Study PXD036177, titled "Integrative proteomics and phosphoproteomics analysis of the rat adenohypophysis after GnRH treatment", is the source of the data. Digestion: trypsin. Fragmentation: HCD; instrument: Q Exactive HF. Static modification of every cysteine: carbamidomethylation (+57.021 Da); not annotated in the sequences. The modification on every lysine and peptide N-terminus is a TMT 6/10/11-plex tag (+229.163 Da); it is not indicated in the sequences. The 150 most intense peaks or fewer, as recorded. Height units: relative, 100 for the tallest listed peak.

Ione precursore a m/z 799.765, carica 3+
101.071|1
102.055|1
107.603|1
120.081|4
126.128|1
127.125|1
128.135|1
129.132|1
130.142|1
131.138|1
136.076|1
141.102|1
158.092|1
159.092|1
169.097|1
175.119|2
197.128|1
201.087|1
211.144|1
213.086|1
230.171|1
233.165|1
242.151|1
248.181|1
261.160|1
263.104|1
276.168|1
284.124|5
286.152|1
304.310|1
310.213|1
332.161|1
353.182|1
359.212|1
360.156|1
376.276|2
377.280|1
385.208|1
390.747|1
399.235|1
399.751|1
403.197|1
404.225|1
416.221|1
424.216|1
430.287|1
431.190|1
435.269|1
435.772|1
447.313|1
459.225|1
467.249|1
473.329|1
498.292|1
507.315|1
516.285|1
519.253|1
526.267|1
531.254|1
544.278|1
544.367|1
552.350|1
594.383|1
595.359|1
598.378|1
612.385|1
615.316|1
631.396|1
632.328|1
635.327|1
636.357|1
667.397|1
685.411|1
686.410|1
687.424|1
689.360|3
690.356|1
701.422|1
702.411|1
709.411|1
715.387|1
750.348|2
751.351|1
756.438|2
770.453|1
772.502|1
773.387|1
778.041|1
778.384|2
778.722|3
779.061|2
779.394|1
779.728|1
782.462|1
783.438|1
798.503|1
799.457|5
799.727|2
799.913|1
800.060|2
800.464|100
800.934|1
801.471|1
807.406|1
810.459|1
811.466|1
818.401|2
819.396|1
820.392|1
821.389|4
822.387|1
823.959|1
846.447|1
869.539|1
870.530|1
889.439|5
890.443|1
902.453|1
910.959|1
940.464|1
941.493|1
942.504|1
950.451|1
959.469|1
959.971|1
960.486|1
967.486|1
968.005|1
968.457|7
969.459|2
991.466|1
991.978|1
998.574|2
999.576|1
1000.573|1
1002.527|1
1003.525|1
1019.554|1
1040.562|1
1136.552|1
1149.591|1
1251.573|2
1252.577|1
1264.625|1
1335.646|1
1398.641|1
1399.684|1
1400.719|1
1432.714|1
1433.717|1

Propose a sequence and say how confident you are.
SLPASLAEPDFVMTDFAK, near certain, 99%

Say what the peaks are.
imm(F) (120.081); b8 (998.574); y1 (376.276); y6 (941.493); b8 M+1 (999.576); y3 (594.383); y2 (447.313); y5 (810.459); reporter (130.142); reporter (126.128); reporter (129.132); reporter (131.138); reporter (127.125); reporter (128.135); whole tag (230.171); y4 (709.411); b7 (869.539); b5 (685.411); b2 (430.287); b5-H2O (667.397); y6 M+1 (942.504); y1 M+1 (377.280); b5 M+1 (686.410); imm(E) (102.055); y7 (1040.562); y5 M+1 (811.466); b8 M+2 (1000.573); b4 (598.378)
Likely co-fragmented peptide: EFEDAFPADFIAEGIDQTR, charge 3, m/z 800.73; its peaks: y1 (175.119); y2 (276.168); y3 (404.225); y4 (519.253); b3 (635.327); y6 (689.360); b4 (750.348); y7 (818.401); b5 (821.389); y8 (889.439); b6 (968.457); y9 (1002.527); b8 (1136.552); y10 (1149.591); b9 (1251.573); y11 (1264.625); b10 (1398.641); y13 (1432.714)